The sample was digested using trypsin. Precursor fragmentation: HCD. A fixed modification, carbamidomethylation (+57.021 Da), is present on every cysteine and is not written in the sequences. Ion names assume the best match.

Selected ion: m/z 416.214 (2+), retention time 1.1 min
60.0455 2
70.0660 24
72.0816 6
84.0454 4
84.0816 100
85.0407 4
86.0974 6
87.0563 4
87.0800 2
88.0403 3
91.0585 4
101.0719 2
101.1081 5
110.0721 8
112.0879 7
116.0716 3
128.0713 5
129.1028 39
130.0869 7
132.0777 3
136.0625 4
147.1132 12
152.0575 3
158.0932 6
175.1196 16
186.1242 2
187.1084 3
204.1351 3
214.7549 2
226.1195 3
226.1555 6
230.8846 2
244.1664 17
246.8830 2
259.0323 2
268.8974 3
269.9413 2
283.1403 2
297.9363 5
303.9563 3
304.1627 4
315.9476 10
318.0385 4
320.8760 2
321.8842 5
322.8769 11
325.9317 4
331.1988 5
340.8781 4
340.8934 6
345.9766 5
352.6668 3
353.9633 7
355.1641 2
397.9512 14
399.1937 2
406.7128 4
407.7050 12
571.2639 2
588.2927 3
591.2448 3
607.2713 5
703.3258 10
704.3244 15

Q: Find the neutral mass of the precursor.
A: Taking the proton mass 1.00728 off the m/z and then multiplying by 2 gives 830.413 Da.

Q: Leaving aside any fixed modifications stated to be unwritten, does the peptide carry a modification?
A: None to report.

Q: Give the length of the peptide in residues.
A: Residues: 7.

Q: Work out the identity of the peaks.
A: 60.0455 is immonium S | 70.0660 is immonium P | 84.0454 is immonium E-H2O | 84.0816 is immonium K-NH3 | 88.0403 is immonium D | 101.0719 is immonium Q | 101.1081 is a1 | 129.1028 is y1-H2O | 130.0869 is y1-NH3 | 147.1132 is y1 | 226.1195 is b2-H2O | 226.1555 is y2-H2O | 244.1664 is y2 | 331.1988 is y3 | 355.1641 is b3-NH3 | 407.7050 is parent-NH3 2+ | 703.3258 is y6

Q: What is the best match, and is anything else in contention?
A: KDQESPK
How sure: very high

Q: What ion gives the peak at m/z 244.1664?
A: The ion at m/z 244.1664 is y2, corresponding to the last 2 residues (PK), charge 1+.